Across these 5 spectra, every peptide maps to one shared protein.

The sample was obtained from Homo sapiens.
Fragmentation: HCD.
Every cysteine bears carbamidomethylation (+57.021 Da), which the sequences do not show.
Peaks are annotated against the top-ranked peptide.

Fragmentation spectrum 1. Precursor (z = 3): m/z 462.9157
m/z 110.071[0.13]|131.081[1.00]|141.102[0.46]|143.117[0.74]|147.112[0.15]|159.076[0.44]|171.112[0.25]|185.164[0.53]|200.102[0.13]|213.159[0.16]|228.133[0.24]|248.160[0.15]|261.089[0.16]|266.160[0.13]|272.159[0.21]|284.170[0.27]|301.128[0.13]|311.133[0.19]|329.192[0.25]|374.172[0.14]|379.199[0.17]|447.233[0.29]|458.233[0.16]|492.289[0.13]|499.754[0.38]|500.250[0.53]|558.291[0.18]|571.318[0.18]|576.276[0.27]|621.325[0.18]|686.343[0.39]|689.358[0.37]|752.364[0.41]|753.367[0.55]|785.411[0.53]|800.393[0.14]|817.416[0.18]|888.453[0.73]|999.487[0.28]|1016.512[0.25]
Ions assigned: y1 147.112; y2 284.170; y3 447.233; y4 576.276; y5 689.358; y6 817.416; y7 888.453; y8 1016.512; y9^2+ 558.291; b2 159.076; b3 272.159; y2-H2O 266.160; y6-NH3 800.393; y8-NH3 999.487; y8-H2O^2+ 499.754; y8-NH3^2+ 500.250; a2 131.081; int(LV-CO) 185.164; int(QA) 200.102; int(LV) 213.159; int(VQ) 228.133; int(YH) 301.128; Imm-H 110.071
Suggested sequence: SALVQAQLEYHK, firm

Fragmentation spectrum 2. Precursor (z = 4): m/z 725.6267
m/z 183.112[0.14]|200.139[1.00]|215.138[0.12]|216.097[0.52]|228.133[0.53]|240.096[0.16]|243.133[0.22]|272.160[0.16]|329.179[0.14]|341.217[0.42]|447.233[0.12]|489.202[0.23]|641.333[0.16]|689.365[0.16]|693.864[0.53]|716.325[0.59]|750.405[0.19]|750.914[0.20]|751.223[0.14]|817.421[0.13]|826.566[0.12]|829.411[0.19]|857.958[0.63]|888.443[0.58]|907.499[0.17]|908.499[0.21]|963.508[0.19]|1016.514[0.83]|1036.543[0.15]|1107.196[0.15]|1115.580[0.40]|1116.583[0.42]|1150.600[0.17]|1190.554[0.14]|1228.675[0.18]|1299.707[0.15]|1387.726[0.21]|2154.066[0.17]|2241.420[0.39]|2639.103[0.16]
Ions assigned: y3 447.233; y5 689.365; y6 817.421; y7 888.443; y8 1016.514; y9 1115.580; y10 1228.675; y11 1299.707; y12^2+ 693.864; y13^2+ 750.405; y15^2+ 857.958; y16^2+ 907.499; b2 228.133; b3 341.217; b6 716.325; b7 829.411; a2 200.139; int(LE-CO) 215.138; int(SQ) 216.097; int(LE) 243.133; int(LSA) 272.160; int(SQL) 329.179; int(LEMD) 489.202; y9 iso1 1116.583
Suggested sequence: NLLEMDIEQVSQLSALVQAQLEYHK, firm

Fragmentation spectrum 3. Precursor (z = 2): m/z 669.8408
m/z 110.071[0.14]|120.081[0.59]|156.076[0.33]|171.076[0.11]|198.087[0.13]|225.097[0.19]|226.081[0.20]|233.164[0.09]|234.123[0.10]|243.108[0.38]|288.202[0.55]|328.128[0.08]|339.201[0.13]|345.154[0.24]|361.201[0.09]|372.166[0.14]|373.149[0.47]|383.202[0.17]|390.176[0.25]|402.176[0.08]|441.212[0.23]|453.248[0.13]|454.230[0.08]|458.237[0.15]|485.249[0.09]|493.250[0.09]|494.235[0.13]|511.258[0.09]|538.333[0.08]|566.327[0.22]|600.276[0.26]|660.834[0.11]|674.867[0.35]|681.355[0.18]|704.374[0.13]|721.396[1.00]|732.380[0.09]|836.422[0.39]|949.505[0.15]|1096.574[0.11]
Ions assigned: y1 156.076; y3 383.202; y4 511.258; y6 721.396; y6^2+ 361.201; y7 836.422; y8 949.505; y9 1096.574; b2 243.108; b3 390.176; y4-H2O 493.250; y4-NH3 494.235; y6-NH3 704.374; b2-H2O 225.097; b2-NH3 226.081; b3-H2O 372.166; b3-NH3 373.149; b4-H2O 485.249; b5-H2O 600.276; precursor-H2O^2+ 660.834; int(PLQ) 339.201; int(DPLQ) 454.230; int(PLQNL) 566.327; Imm-H 110.071; Imm-F 120.081
Suggested sequence: QNFIDPLQNLH, firm

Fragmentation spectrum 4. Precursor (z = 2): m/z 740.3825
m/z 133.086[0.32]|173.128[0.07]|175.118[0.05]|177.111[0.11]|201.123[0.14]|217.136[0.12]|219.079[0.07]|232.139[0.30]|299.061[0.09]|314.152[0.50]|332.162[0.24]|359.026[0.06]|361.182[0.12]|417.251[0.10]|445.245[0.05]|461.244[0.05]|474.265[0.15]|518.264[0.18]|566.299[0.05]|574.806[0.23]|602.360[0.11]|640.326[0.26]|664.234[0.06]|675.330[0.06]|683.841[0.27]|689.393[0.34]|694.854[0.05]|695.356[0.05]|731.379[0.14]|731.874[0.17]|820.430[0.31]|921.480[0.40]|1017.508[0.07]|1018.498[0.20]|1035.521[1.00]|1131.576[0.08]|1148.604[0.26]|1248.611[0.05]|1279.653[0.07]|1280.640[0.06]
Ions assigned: y3 361.182; y4 474.265; y5 602.360; y6 689.393; y7 820.430; y8 921.480; y8^2+ 461.244; y9 1035.521; y9^2+ 518.264; y10 1148.604; y10^2+ 574.806; y11 1279.653; y11^2+ 640.326; y12^2+ 683.841; b2 201.123; b3 332.162; b4 445.245; y9-H2O 1017.508; y9-NH3 1018.498; y10-NH3 1131.576; y12-NH3^2+ 675.330; b3-H2O 314.152; a2 173.128; a4 417.251; precursor-H2O^2+ 731.379; precursor-NH3^2+ 731.874; int(SM) 219.079
Suggested sequence: LSMINTMSKIRGQ[Deamidated], firm

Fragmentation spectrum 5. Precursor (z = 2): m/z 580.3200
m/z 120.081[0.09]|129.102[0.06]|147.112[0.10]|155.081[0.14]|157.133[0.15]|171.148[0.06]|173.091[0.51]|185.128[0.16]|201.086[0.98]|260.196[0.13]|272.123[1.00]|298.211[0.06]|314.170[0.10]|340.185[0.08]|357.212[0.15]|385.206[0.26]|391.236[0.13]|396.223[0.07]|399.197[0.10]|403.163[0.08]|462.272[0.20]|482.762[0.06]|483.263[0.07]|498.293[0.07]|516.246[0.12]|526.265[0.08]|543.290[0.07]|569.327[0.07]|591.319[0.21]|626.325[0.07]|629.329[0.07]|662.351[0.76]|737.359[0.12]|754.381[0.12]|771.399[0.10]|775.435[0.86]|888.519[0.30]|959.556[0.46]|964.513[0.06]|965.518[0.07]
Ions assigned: y1 147.112; y2 260.196; y3 391.236; y4 462.272; y5 591.319; y6 662.351; y7 775.435; y8 888.519; y9 959.556; b2 201.086; b3 272.123; b4 385.206; b5 498.293; b6 569.327; y1-H2O 129.102; a2 173.091; a4 357.212; int(AL-CO) 157.133; int(AL) 185.128; int(ALL) 298.211; int(EAL) 314.170; int(AEAM) 403.163
Suggested sequence: AEALLAEAMLK, firm

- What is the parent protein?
  Endophilin-A1 (SH3GL2, Q99962).

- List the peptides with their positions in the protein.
  LSMINTMSKIRGQ (68-80), AEALLAEAMLK (89-99), QNFIDPLQNLH (137-147), NLLEMDIEQVSQLSALVQAQLEYHK (203-227), SALVQAQLEYHK (216-227).

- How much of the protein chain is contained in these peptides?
  That is 60 of 352 residues, so 17%.